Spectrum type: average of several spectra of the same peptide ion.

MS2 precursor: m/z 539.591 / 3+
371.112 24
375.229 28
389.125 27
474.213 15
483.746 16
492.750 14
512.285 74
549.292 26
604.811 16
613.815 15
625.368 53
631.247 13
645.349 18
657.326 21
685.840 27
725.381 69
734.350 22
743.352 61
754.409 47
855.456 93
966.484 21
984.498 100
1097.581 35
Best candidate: MN(deam)GSEIETEIHSLR (confidence 99%)
Calculated mass: 1615.7512 Da
Share of listed intensity explained: 83%
Backbone bonds with an ion: 11 of 13
Order not fixed by the main ion series: S12-R14
Matched peaks: y3 at 375.229, int. N(deam)GSE at 389.125, y8-H2O²⁺ at 483.746, y8²⁺ at 492.750, y4 at 512.285, y9²⁺ at 549.292, y10-H2O²⁺ at 604.811, y10²⁺ at 613.815, y5 at 625.368, y11²⁺ at 657.326, y12²⁺ at 685.840, y13-H2O²⁺ at 734.350, y13²⁺ at 743.352, y6 at 754.409, y7 at 855.456, y8-H2O at 966.484, y8 at 984.498, y9 at 1097.581

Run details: Species sampled: Zea mays. The fragments were produced by CID.